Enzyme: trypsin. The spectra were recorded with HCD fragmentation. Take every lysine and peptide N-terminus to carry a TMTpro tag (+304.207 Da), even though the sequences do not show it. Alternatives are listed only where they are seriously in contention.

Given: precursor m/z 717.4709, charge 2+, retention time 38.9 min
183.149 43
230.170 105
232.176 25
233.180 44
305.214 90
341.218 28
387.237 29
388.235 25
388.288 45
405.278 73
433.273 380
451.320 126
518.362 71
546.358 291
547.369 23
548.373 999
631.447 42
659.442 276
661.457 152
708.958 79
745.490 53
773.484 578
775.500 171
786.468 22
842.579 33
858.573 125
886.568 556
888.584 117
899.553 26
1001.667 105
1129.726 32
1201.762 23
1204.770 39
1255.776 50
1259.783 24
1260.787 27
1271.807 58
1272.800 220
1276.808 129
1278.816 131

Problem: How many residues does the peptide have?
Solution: Peptide length = 7 residues.

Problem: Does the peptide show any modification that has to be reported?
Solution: Nope.

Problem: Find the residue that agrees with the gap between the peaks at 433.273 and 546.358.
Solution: The interval measures 113.085 and matches leucine or isoleucine (L/I), residue mass 113.084.

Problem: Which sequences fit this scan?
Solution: QLLNLPK
Probability correct: 99%

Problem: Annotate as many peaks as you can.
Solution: 305.214 -> cleaved tag, 341.218 -> internal-LLN, 405.278 -> a1, 433.273 -> b1, 451.320 -> y1, 518.362 -> a2, 546.358 -> b2, 548.373 -> y2, 631.447 -> a3, 659.442 -> b3, 661.457 -> y3, 708.958 -> precursor-NH3 2+, 745.490 -> a4, 773.484 -> b4, 775.500 -> y4, 858.573 -> a5, 886.568 -> b5, 888.584 -> y5, 1001.667 -> y6

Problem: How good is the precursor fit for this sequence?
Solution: Against the calculated m/z of 717.4704, the error is +0.7 ppm.

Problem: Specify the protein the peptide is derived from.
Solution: Peptide methionine sulfoxide reductase 2 (MXR2, P25566), residues 146 to 152.

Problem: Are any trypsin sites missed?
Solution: None.

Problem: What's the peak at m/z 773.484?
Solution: The ion at m/z 773.484 is b4, corresponding to the first 4 residues (QLLN), charge 1+.